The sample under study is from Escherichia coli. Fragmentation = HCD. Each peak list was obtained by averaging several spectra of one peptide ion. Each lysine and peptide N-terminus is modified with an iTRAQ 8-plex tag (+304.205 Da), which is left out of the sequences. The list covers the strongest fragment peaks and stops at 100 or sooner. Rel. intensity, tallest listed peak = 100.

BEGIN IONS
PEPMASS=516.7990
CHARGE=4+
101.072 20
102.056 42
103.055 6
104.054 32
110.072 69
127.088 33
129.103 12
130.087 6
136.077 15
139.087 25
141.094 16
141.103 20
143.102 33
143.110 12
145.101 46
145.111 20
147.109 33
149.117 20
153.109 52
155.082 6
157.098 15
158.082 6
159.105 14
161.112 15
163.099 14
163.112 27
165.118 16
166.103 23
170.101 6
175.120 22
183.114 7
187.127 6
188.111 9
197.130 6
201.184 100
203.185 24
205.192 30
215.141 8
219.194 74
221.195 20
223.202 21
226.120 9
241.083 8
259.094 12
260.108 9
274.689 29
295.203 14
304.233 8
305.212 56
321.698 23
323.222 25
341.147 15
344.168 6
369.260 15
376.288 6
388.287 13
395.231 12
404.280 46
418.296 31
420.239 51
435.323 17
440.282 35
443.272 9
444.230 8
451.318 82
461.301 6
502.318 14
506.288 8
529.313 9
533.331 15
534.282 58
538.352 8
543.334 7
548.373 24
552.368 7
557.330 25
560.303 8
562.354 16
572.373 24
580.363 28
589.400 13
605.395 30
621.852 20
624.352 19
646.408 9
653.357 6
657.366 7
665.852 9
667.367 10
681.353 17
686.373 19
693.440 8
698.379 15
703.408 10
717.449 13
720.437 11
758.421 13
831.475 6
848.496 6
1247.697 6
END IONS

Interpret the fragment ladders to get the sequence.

Converting the precursor at m/z 516.7990 (4+) to neutral mass gives 2063.167 Da.

y-ion ladder, read starting at the C-terminus, from H2O plus a proton (19.018):
y1 451.318: +432.300 = K(+304.21)
y2 580.363: +129.045 = E
y3 693.440: +113.077 = L/I
From: last y ion; to: whole peptide (MH+); difference: 1370.73 = residues not identified by this step

b fragments, read from the N-terminus, starting with one proton (1.007):
b1 420.239: +419.232 = D with the terminal +304.21
b2 534.282: +114.043 = N
b3 681.353: +147.071 = F

Given the precursor mass, the b ion at 681.353 and the y ion at 693.440 break bonds that are 690.39 apart: residues not identified by this step

That gives DNF<gap 690.39>LEK; these steps do not settle the rest. Read L as L or I.

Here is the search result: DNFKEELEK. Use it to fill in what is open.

- K(+304.21)EE: calculated 690.386, observed 690.39
Calculated mass 2063.167 Da; observed 2063.167 Da.

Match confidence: 0.99
Ions assigned: 102.056 = E immonium; 305.212 = whole tag; 420.239 = b1; 451.318 = y1; 506.288 = a2; 534.282 = b2; 557.330 = b4 2+; 562.354 = y2-H2O; 580.363 = y2; 621.852 = b5 2+; 653.357 = a3; 681.353 = b3; 686.373 = b6 2+; 693.440 = y3